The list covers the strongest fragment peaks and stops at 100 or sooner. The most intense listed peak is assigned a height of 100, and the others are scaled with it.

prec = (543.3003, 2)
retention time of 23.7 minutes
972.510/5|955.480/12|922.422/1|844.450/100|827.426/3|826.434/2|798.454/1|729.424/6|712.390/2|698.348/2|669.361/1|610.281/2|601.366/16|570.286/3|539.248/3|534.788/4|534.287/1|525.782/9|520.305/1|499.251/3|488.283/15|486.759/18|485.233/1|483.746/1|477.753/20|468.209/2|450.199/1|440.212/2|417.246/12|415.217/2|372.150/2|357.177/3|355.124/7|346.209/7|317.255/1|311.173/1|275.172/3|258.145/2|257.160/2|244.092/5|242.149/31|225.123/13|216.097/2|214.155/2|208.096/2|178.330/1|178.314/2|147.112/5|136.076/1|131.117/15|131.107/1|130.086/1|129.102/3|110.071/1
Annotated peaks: y1 +K at 147.112 | y2 +Q at 275.172 | y3 +A at 346.209 | y4 +A at 417.246 | y5 +A at 488.283 | y6 +L at 601.366 | y7 +Q at 729.424 | y8 +D at 844.450 | y9 +Q at 972.510 | y9(2+) at 486.759 | b2 +IQ at 242.149 | b3 +D at 357.177 | b4 +Q at 485.233 | b6 +LA at 669.361 | y1-H2O at 129.102 | y1-NH3 at 130.086 | y2-H2O at 257.160 | y2-NH3 at 258.145 | y8-H2O at 826.434 | y8-NH3 at 827.426 | y9-NH3 at 955.480 | y9-H2O(2+) at 477.753 | b2-NH3 at 225.123 | b4-NH3 at 468.209 | a2 at 214.155 | precursor-NH3(2+) at 534.788 | int. QD-CO at 216.097 | int. QD at 244.092 | int. QDQ at 372.150
Suggested sequence: IQDQLAAAQK
Probability correct: 99%
Modifications: none; Formula: C46H80N14O16; Monoisotopic mass: 1084.5877 Da; Explained intensity: 82%; Backbone bonds with an ion: 9 of 9; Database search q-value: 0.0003; Observed mass: 1084.586 Da; Order not fixed by the main ion series: none

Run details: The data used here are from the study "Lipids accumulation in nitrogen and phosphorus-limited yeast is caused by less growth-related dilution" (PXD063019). The study covers Yarrowia lipolytica and Rhodotorula toruloides. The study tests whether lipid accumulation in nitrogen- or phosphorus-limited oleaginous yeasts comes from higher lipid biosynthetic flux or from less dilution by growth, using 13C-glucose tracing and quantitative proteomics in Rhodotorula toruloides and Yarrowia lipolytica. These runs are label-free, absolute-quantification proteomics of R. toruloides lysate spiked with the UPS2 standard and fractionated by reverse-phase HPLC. The sample: strain: IFO0880; material: cells; method: label-free data-dependent acquisition, Orbitrap Fusion Lumos. Proteins were proteolysed with trypsin. Spectra were acquired by HCD fragmentation.